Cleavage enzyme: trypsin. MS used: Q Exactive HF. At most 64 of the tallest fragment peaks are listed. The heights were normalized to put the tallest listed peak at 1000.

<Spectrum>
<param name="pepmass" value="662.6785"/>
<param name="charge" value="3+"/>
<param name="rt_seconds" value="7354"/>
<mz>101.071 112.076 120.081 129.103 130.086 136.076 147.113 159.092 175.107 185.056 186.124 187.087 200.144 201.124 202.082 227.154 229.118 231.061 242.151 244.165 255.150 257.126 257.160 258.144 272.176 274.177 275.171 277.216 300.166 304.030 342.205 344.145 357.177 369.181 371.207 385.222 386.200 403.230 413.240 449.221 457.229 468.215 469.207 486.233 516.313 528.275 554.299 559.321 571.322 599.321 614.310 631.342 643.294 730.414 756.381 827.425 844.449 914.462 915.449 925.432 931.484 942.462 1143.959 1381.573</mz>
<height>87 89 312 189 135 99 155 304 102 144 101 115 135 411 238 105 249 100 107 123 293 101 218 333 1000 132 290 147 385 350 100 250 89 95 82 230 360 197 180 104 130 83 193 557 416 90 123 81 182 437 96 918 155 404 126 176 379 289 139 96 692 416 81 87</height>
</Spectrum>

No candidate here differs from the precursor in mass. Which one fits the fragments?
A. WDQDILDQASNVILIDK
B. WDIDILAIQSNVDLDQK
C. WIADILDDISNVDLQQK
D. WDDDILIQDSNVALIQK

The peptide is WIADILDDISNVDLQQK (C).

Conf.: 0.99
Peak assignments: 101.071 [imm(Q)] | 129.103 [y1-H2O] | 130.086 [y1-NH3] | 147.113 [y1] | 159.092 [imm(W)] | 201.124 [IS internal] | 202.082 [SN internal] | 229.118 [DI internal] | 231.061 [DD internal] | 242.151 [LQ internal] | 257.126 [QQ internal] | 257.160 [y2-H2O] | 258.144 [y2-NH3] | 272.176 [a2] | 275.171 [y2] | 300.166 [b2] | 342.205 [DIL internal] | 344.145 [LDD internal] | 357.177 [DLQ internal] | 371.207 [b3] | 385.222 [y3-H2O] | 386.200 [y3-NH3] | 403.230 [y3] | 413.240 [IADI internal] | 457.229 [DILD internal] | 486.233 [b4] | 516.313 [y4] | 571.322 [a5] | 599.321 [b5] | 614.310 [y5-NH3] | 631.342 [y5] | 730.414 [y6] | 827.425 [b7] | 844.449 [y7] | 914.462 [y8-NH3] | 931.484 [y8] | 942.462 [b8]